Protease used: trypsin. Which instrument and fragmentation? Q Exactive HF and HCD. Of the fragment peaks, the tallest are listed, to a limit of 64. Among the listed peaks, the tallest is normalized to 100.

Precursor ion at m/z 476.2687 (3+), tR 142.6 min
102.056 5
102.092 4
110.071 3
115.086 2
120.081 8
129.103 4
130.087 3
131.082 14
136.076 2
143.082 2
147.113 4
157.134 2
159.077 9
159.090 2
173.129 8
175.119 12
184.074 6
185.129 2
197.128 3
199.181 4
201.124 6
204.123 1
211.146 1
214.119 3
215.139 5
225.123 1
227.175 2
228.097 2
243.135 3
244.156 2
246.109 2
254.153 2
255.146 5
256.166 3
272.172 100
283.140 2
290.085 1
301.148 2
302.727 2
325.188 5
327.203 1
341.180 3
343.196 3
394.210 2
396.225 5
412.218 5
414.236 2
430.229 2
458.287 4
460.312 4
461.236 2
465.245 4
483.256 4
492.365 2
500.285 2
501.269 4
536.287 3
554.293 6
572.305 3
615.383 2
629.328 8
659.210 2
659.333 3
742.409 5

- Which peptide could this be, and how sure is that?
  SASLAAALLELDPR, probability 99%

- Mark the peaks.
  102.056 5 immonium E
102.092 4 unassigned
110.071 3 unassigned
115.086 2 int AA-28
120.081 8 unassigned
129.103 4 unassigned
130.087 3 unassigned
131.082 14 a2
136.076 2 unassigned
143.082 2 int AA
147.113 4 unassigned
157.134 2 int LA-28
159.077 9 b2
159.090 2 unassigned
173.129 8 int SL-28
175.119 12 y1
184.074 6 unassigned
185.129 2 int LA
197.128 3 unassigned
199.181 4 int LL-28
201.124 6 int SL
204.123 1 unassigned
211.146 1 unassigned
214.119 3 int AAA
215.139 5 int LE-28
225.123 1 int LE-18
227.175 2 int LL
228.097 2 b3-18
243.135 3 int LE
244.156 2 unassigned
246.109 2 b3
254.153 2 unassigned
255.146 5 y2-17
256.166 3 int LAA
272.172 100 y2
283.140 2 unassigned
290.085 1 unassigned
301.148 2 unassigned
302.727 2 unassigned
325.188 5 unassigned
327.203 1 int LAAA
341.180 3 b4-18
343.196 3 int ASLA
394.210 2 unassigned
396.225 5 unassigned
412.218 5 b5-18
414.236 2 unassigned
430.229 2 b5
458.287 4 unassigned
460.312 4 unassigned
461.236 2 unassigned
465.245 4 unassigned
483.256 4 b6-18
492.365 2 unassigned
500.285 2 y4
501.269 4 b6
536.287 3 unassigned
554.293 6 b7-18
572.305 3 b7
615.383 2 unassigned
629.328 8 y5
659.210 2 unassigned
659.333 3 unassigned
742.409 5 y6

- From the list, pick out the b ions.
  b2, b3, b5, b6 and b7.

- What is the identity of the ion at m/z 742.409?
  m/z 742.409 is labelled y6, which refers to the last 6 residues (LELDPR), charge 1+.

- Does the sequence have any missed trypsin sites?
  It has none.

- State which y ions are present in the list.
  y1, y2, y4, y5 and y6.